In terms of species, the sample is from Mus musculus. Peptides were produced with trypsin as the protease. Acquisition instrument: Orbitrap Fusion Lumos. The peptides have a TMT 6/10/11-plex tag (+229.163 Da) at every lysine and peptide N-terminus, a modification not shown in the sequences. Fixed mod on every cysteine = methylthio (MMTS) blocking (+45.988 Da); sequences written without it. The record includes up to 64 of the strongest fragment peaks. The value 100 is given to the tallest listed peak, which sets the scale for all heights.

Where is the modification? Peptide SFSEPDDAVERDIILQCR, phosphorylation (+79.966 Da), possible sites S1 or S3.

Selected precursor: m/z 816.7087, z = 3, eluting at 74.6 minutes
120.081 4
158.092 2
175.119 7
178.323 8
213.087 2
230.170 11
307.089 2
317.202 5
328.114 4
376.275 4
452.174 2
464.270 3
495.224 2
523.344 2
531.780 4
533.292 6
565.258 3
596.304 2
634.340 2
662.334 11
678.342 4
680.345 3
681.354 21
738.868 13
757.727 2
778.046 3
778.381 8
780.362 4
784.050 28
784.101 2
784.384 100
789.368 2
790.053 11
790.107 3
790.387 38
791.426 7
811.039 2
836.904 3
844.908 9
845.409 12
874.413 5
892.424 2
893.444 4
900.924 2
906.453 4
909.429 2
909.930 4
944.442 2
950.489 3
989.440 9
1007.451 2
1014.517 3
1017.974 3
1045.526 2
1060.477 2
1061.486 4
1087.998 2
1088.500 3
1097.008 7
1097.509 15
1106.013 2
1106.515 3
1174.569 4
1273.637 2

The ions b1+ at 317.202 and b2+ at 464.270 fit S3 and not S1. The position is S3, as in SFS(ph)EPDDAVERDIILQCR.

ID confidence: very high, 99%
Assigned peaks: 120.081 is imm. F; 158.092 is y1-NH3+; 175.119 is y1+; 213.087 is PD internal; 230.170 is cleaved tag; 307.089 is y2-NH3+; 317.202 is b1+; 328.114 is PDD internal; 452.174 is y3+; 464.270 is b2+; 531.780 is y8++; 533.292 is b3-H3PO4+; 565.258 is y4+; 596.304 is y9++; 662.334 is b4-H3PO4+; 678.342 is y5+; 681.354 is y11++; 738.868 is y12++; 780.362 is b12-H3PO4++; 784.050 is precursor-H3PO4+++; 791.426 is y6+; 811.039 is precursor-NH3+++; 836.904 is b13-H3PO4++; 844.908 is y14++; 845.409 is y14++ iso1; 874.413 is b6-H3PO4+; 893.444 is b14-H3PO4++; 900.924 is y15-NH3++; 906.453 is y7+; 909.429 is y15++; 909.930 is y15++ iso1; 989.440 is b7-H3PO4+; 1045.526 is y8-NH3+; 1060.477 is b8-H3PO4+; 1174.569 is y9-NH3+; 1273.637 is y10-NH3+